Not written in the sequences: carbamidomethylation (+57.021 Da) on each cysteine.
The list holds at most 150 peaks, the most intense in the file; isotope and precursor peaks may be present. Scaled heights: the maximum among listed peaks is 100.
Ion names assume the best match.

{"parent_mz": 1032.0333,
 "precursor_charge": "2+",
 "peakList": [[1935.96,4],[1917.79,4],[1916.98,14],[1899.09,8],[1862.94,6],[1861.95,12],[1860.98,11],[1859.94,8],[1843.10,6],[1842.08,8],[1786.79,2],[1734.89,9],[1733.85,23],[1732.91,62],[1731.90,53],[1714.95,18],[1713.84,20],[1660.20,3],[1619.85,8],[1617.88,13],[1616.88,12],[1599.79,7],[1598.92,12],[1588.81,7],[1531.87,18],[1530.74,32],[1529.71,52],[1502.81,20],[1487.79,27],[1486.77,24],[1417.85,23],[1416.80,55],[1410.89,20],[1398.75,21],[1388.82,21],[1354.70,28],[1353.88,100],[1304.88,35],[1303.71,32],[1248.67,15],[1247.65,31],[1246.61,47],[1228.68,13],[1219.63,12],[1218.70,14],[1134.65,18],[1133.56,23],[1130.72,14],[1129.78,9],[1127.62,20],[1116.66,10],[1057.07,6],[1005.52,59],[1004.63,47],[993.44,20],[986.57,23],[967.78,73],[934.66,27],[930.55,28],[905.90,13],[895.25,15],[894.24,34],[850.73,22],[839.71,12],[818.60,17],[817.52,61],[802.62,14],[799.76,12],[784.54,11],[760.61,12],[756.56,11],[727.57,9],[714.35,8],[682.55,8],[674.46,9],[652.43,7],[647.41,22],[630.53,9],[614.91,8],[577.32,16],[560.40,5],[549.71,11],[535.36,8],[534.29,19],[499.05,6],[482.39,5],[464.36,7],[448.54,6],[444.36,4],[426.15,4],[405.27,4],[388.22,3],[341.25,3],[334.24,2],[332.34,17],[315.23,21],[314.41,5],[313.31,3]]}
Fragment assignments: y3-17 at 315.23; y3 at 332.34; y5 at 534.29; y5 M+1 at 535.36; b5-17 at 560.40; b5 at 577.32; y6 at 647.41; b12^2 at 652.43; b6 at 674.46; y8 at 817.52; y8 M+1 at 818.60; y16^2 at 850.73; y17^2 at 894.24; y9 at 930.55; y18^2 at 967.78; y11 at 1130.72; b10 at 1133.56; b10 M+1 at 1134.65; b11-18 at 1228.68; b11 at 1246.61; b11 M+1 at 1247.65; b12 at 1303.71; b13-18 at 1398.75; b13 at 1416.80; b13 M+1 at 1417.85; y14 at 1486.77; y14 M+1 at 1487.79; b14 at 1529.71; b14 M+1 at 1530.74; a15 at 1588.81; b15-18 at 1598.92; b15 at 1616.88; b15 M+1 at 1617.88; b16-18 at 1713.84; b16-18 M+1 at 1714.95; b16 at 1731.90; b16 M+1 at 1732.91; b17-18 at 1842.08; b17-18 M+1 at 1843.10; b17 at 1859.94; b17 M+1 at 1860.98; b18 at 1916.98; b18 M+1 at 1917.79
Peptide: EFSGRPQMVTLGLLSDQGK, probability 0.99
Elemental formula: C89H147N25O29S
Calculated mass: 2062.0517 Da
Cleavages seen: 15 of 18
Neutral mass: 2062.052 Da
Order not shown by the fragments: G4-R5, Q7-M8, V9-T10

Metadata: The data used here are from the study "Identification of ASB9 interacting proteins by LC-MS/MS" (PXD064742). Derived from Mus musculus. Recorded for this sample: material: testis lysate; treatment: immunoprecipitation with anti-ASB9 antibody; extract: ASB9 immunoprecipitate, in-gel digest. Proteins were subjected to digestion with trypsin. MS used: LTQ Orbitrap Velos. The fragment scans are low resolution (about ±0.5 m/z).